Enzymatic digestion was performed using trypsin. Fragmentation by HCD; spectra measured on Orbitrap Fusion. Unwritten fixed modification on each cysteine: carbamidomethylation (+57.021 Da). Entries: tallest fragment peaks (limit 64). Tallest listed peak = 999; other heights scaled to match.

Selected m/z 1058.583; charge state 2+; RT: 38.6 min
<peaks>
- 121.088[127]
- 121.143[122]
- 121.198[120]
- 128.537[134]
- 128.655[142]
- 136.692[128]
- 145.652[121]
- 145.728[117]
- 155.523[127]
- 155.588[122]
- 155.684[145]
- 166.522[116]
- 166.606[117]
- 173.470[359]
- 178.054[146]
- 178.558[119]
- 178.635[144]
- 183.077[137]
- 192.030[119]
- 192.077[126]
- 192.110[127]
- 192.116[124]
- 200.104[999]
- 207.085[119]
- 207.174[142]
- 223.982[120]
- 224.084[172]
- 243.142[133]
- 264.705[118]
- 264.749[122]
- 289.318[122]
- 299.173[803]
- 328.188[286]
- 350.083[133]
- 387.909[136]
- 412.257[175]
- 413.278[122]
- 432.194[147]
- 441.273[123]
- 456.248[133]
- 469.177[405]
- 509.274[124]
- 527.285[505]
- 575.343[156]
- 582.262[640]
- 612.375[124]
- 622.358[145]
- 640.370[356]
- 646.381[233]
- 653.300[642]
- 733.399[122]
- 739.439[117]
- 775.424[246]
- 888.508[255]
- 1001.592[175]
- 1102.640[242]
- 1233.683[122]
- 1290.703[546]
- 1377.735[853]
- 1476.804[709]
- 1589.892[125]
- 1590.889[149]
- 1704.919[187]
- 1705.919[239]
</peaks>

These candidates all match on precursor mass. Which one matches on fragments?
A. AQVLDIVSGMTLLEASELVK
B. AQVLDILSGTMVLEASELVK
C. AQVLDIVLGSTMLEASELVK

Option A. b and y ions with a match: 18 for A, 12 for B and 14 for C.

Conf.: 0.99
Peak annotations:
b2-NH3	183.077
b2	200.104
b3	299.173
internal-VLD	328.188
b4	412.257
internal-VLDI	441.273
internal-QVLD	456.248
b5-H2O	509.274
b5	527.285
y5	575.343
a6	612.375
b6-H2O	622.358
b6	640.370
y6	646.381
b7	739.439
y7	775.424
y8	888.508
y9	1001.592
y10	1102.640
y11	1233.683
y12	1290.703
y13	1377.735
y14	1476.804
y15	1589.892
y15 13C	1590.889
y16	1704.919
y16 13C	1705.919